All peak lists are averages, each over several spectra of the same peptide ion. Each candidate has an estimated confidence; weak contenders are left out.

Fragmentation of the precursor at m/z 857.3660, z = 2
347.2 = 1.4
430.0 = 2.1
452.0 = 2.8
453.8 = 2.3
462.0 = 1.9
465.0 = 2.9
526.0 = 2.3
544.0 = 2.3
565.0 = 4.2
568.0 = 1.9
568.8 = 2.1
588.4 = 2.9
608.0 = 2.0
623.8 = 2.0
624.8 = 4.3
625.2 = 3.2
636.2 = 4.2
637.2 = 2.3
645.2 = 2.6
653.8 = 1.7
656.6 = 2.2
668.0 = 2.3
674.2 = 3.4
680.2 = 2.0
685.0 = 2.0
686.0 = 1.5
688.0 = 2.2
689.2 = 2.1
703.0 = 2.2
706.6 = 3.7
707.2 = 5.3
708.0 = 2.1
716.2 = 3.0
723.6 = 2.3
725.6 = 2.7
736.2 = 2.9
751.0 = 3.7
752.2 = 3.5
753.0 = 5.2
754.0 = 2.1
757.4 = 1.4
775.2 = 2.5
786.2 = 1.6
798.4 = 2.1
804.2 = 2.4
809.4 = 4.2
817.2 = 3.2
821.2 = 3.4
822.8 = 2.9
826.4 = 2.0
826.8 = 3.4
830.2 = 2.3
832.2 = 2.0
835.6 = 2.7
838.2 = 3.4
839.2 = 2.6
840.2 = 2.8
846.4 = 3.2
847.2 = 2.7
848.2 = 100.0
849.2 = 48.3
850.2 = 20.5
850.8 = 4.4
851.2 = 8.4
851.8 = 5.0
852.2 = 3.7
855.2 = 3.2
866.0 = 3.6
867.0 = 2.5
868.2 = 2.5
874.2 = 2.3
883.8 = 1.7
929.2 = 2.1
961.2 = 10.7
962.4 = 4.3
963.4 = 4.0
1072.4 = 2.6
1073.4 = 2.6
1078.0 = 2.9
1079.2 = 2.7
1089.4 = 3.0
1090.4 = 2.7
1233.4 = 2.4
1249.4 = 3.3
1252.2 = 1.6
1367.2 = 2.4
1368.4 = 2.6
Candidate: WDYC(+57.02)QIPDC(+57.02)ESLK
ID confidence: very high, 99%
Share of listed intensity explained: 12%; Bonds covered: 7 of 12
Assignments: [(961.2, "y8"), (753.0, "b5"), (636.2, "y5"), (751.0, "y6"), (866.0, "b6"), (1249.4, "y10"), (1089.4, "y9"), (465.0, "b3"), (867.0, "b6 13C"), (1367.2, "b10"), (637.2, "y5 13C"), (830.2, "y7-H2O"), (754.0, "b5 13C")]

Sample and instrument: The origin of the sample is Danio rerio. These are CID spectra. Fragment masses are of low resolution, good to about 0.5 m/z.